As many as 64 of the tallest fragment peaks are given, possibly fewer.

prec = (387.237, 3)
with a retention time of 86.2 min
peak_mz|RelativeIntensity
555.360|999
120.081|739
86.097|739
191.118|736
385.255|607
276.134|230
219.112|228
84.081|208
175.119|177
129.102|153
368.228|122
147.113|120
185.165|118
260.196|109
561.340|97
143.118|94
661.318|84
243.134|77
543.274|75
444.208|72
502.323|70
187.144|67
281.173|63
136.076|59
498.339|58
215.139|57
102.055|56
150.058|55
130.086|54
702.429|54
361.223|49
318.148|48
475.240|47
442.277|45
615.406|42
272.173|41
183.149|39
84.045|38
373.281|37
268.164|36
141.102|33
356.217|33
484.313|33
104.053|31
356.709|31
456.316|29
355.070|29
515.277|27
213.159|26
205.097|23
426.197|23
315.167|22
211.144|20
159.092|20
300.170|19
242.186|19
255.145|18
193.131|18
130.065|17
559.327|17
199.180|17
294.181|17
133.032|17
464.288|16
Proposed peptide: TKDLSLEIIK
Confidence: 0.50
Also possible: TKDLSLELIK (prob. 0.50)
The I/L forms fit the peaks equally well.
Measured neutral mass: 1158.689 Da
Peak identities (top candidate):
84.045,immonium E-18
84.081,immonium K-17
86.097,immonium L/I
102.055,immonium E
129.102,y_1-18
130.086,y_1-17
147.113,y_1
187.144,y_3^2
242.186,y_2-18
260.196,y_2
373.281,y_3
484.313,y_4-18
502.323,y_4
615.406,y_5

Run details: Organisms in this study: Homo sapiens and Mus musculus. Enzymatic digestion was performed using trypsin. Instrument used: Q Exactive.